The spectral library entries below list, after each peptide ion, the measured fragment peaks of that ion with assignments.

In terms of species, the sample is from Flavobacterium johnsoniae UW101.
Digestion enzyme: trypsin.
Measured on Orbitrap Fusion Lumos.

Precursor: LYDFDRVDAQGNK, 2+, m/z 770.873
130.086 21 y(1)-NH3
136.075 49 imm Y
147.112 32 y(1)
185.165 15
226.119 27
244.129 11 y(2)-NH3
249.160 73 a(2)
255.146 21
261.156 20 y(2)
277.154 24 b(2)
283.141 15
287.264 9
318.177 51 y(3)
326.604 10
369.178 19
387.188 11
392.184 15 b(3)
410.456 9
444.239 11 y(8)++
446.234 11 y(4)
482.262 11
500.660 10
517.274 39 y(5)
558.313 10
566.804 9
570.092 9
575.286 34 y(10)++
632.800 12 y(11)++
633.299 21
654.213 9
664.041 9
714.333 17 y(12)++
714.833 17 y(12)++ 13C
739.911 9
753.427 23
761.875 16 p-H2O++
762.365 19 p-NH3++
810.382 18 b(6)
868.406 9
887.468 12 y(8)
909.448 14 b(7)
911.388 9
959.487 9
990.485 10
1004.447 13
1024.474 100 b(8)
1036.012 9
1095.516 37 b(9)
1119.481 14
1132.544 14 y(10)-NH3
1149.567 16 y(10)
1195.580 24 a(10)
1223.570 61 b(10)
1230.650 12
1247.574 32 y(11)-NH3
1264.590 54 y(11)
1274.645 17
1280.590 30 b(11)
1329.721 20
1366.644 12 a(12)
1394.639 37 b(12)
1395.630 58
1396.615 26
1412.649 16
P(correct): 99%

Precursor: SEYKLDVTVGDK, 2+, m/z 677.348
129.097 5
129.102 71 y(1)-H2O
130.086 10 y(1)-NH3
136.075 40 imm Y
145.097 23
147.113 25 y(1)
171.076 3
171.113 3
173.092 20
175.119 7
189.087 20 a(2)
217.082 35 b(2)
233.128 6
244.130 4 y(2)-H2O
262.140 9 y(2)
270.108 4
275.139 4
288.119 39
292.166 29 internal-YK
319.161 29 y(3)
348.836 4
359.156 4
380.146 7 b(3)
411.223 5
418.231 11 y(4)
433.172 6
479.265 5 y(9)-NH3++
487.780 16 y(9)++
497.258 14
519.278 17 y(5)
560.340 8
569.312 24 y(10)++
603.315 7 b(5)-H2O
618.346 24 y(6)
621.326 11 b(5)
624.832 3 y(11)-H2O++
635.248 4
656.398 6
668.322 16
700.347 4
700.570 4
731.337 4
732.390 10
733.378 55 y(7)
736.350 8 b(6)
759.179 3
795.404 5
828.445 7 y(8)-H2O
835.420 8 b(7)
846.457 100 y(8)
895.455 6
896.455 13
918.455 4 b(8)-H2O
936.464 5 b(8)
974.552 36 y(9)
992.508 20
993.508 52
1064.552 4
1065.543 9
1137.614 24 y(10)
1144.529 4
1145.528 6
1180.567 7
1268.021 4
P(correct): 99%

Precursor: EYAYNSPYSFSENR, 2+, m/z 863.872
153.376 1
175.118 6 y(1)
185.093 2 internal-SP
199.071 2
202.082 5 internal-NS
207.112 9 internal-YA-CO
212.984 2
220.662 3
225.684 2
233.128 3 internal-PY-CO
235.108 7 internal-YA
246.346 2
247.107 11
261.087 2
261.123 4 internal-PY
265.118 33 a(2)
272.135 2 y(2)-NH3
275.103 9 b(2)-H2O
278.113 7 internal-YN
289.162 12 y(2)
293.113 24 b(2)
318.145 8
346.139 13 b(3)-H2O
348.155 4 internal-SPY
349.152 4 internal-AYN
361.839 2
362.135 2
364.150 15 b(3)
365.148 4 internal-YNS
407.154 3
417.178 2
418.204 4 y(3)
476.898 2
478.188 2
500.229 3 y(8)++
505.236 12 y(4)
510.204 3
569.263 2
592.253 2 y(10)-NH3++
652.305 9 y(5)
710.278 4 b(6)-H2O
722.321 2
739.336 21 y(6)
902.400 13 y(7)
981.440 5 y(8)-H2O
982.428 7 y(8)-NH3
985.674 2
999.452 100 y(8)
1068.474 8 y(9)-H2O
1086.483 46 y(9)
1166.490 2
1170.945 2
1182.521 4 y(10)-H2O
1183.502 13 y(10)-NH3
1200.525 52 y(10)
1346.572 4 y(11)-NH3
1363.588 23 y(11)
1417.601 4 y(12)-NH3
1434.629 10 y(12)
P(correct): 99%